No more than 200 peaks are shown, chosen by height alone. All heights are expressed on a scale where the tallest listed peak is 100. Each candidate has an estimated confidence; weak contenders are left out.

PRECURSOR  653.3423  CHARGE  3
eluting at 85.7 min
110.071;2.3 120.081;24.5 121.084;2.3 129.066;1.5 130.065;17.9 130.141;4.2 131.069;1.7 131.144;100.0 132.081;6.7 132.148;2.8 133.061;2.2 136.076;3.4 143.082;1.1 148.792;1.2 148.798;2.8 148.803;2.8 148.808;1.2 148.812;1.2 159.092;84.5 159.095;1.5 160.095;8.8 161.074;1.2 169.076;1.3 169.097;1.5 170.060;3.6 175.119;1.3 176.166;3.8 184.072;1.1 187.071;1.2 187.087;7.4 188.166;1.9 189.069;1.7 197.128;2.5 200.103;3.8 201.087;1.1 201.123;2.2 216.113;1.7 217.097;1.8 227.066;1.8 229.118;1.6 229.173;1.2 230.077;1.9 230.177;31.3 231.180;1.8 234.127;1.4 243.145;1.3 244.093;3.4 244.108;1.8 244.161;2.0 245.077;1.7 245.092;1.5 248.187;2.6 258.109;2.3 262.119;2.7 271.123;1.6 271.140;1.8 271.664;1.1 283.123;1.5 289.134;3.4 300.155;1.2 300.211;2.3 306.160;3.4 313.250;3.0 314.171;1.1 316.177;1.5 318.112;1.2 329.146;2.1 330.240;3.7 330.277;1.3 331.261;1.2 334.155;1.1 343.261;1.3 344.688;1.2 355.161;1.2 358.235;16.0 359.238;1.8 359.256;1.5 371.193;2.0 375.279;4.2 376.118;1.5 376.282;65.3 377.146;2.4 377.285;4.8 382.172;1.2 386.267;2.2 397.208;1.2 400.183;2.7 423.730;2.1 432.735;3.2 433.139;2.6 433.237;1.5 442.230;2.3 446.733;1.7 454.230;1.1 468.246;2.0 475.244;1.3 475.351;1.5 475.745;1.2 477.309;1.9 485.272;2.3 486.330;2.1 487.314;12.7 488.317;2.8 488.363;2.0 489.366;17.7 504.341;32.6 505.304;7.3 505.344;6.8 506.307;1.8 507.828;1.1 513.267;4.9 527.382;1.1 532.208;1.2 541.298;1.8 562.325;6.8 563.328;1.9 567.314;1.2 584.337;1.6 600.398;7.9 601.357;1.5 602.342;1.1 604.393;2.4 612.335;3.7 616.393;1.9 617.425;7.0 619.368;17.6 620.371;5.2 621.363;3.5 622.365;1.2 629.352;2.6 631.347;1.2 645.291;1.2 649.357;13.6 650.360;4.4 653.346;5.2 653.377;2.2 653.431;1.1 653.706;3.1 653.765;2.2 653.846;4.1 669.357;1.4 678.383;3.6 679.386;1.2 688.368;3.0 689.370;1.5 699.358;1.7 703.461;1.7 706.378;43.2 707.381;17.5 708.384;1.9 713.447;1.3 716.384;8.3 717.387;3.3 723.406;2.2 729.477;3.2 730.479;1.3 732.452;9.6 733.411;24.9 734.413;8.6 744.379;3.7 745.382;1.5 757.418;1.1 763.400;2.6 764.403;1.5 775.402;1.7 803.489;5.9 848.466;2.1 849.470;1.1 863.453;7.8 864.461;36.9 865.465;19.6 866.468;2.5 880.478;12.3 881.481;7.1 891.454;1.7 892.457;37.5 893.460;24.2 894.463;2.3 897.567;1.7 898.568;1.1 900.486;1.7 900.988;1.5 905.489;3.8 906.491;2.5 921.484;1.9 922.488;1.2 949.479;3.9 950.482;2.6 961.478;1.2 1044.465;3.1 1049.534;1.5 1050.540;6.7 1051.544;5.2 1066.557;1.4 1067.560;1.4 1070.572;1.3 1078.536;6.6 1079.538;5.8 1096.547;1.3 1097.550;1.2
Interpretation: (tmt)-QFGSGWWFNDQK(tmt) (0.99)
Formula: C87[13C]8H130N20[15N]2O23 | Monoisotopic mass: 1956.9888 Da | Precursor error: +8.3 ppm | Share of listed intensity explained: 68% | Bond coverage: 11 of 11 | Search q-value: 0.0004 | Protein: Uronate isomerase (uxaC, Q8XAI7) | Residues: 376-387 | Observed mass: 1957.005 Da | Peptide ends: one end was not made by the enzyme | Residues the ladder does not order: none
Matched peaks: 120.081 immonium F; 121.084 immonium F M+1; 130.141 tag reporter; 131.144 tag reporter; 132.148 tag reporter M+1; 159.092 immonium W; 160.095 immonium W M+1; 216.113 int GW-CO; 230.077 int ND; 234.127 int FN-CO; 244.093 int DQ; 244.108 int GW; 244.161 y2-NH3++; 262.119 int FN; 330.240 a1+; 334.155 int WF; 358.235 b1+; 359.238 b1+ M+1; 359.256 y1-NH3+; 376.282 y1+; 377.285 y1+ M+1; 477.309 a2+; 486.330 y2-H2O+; 487.314 y2-NH3+; 488.317 y2-NH3+ M+1; 504.341 y2+; 505.304 b2+; 505.344 y2+ M+1; 506.307 b2+ M+1; 562.325 b3+; 563.328 b3+ M+1; 601.357 y3-H2O+; 602.342 y3-NH3+; 619.368 y3+; 620.371 y3+ M+1; 621.363 a4+; 622.365 a4+ M+1; 631.347 b4-H2O+; 649.357 b4+; 650.360 b4+ M+1; 653.346 precursor+++; 678.383 a5+; 679.386 a5+ M+1; 688.368 b5-H2O+; 689.370 b5-H2O+ M+1; 706.378 b5+; 707.381 b5+ M+1; 708.384 b5+ M+2; 716.384 y4-NH3+; 717.387 y4-NH3+ M+1; 733.411 y4+; 734.413 y4+ M+1; 863.453 y5-NH3+; 864.461 a6+; 865.465 a6+ M+1; 866.468 a6+ M+2; 880.478 y5+; 881.481 y5+ M+1; 892.457 b6+; 893.460 b6+ M+1; 894.463 b6+ M+2; 1049.534 y6-NH3+; 1050.540 a7+; 1051.544 a7+ M+1; 1066.557 y6+; 1067.560 y6+ M+1; 1078.536 b7+; 1079.538 b7+ M+1

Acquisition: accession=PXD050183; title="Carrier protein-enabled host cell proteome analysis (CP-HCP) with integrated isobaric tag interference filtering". Organism: Escherichia coli. Conditions of this sample: strain: DH5-alpha; material: cell lysate digest; medium: LB broth. Proteins were proteolysed with trypsin. Instrument: Orbitrap Fusion (fragmentation by HCD).